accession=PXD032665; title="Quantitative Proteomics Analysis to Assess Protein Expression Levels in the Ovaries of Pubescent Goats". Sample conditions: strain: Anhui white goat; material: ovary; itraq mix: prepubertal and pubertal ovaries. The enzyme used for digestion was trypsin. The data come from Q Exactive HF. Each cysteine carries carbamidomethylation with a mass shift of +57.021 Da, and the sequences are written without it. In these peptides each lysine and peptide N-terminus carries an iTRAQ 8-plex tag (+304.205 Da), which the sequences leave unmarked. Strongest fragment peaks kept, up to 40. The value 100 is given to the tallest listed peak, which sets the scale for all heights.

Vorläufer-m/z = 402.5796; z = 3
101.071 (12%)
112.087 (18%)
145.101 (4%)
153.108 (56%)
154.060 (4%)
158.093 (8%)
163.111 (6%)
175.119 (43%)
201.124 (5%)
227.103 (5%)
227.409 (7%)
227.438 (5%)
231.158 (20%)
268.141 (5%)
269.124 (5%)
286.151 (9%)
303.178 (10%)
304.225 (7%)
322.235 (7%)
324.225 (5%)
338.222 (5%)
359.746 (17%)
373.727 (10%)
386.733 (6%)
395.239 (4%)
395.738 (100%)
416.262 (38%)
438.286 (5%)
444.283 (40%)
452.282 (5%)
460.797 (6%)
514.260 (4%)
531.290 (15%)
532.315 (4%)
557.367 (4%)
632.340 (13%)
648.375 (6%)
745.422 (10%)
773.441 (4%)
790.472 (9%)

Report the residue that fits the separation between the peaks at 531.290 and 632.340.
The gap is 101.050, which matches threonine (T), residue mass 101.048.

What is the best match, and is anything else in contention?
* RLTDLQR | 0.99

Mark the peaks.
101.071 [imm Q], 112.087 [imm R-17], 158.093 [y1-17], 175.119 [y1], 231.158 [b1(2+)], 286.151 [y2-17], 303.178 [y2], 338.222 [b3(2+)], 386.733 [b4-18(2+)], 395.738 [b4(2+)], 416.262 [y3], 452.282 [b5(2+)], 514.260 [y4-17], 531.290 [y4], 557.367 [b2-17], 632.340 [y5], 745.422 [y6], 773.441 [b4-17], 790.472 [b4]

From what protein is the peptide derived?
Filamin C (FLNC, A0A452FH25), residues 57 to 63; number of other genes with the same peptide: 1.

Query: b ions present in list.
b1, b3, b4 and b5.

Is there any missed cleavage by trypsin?
Missed cleavages: 1; C-terminal to R1.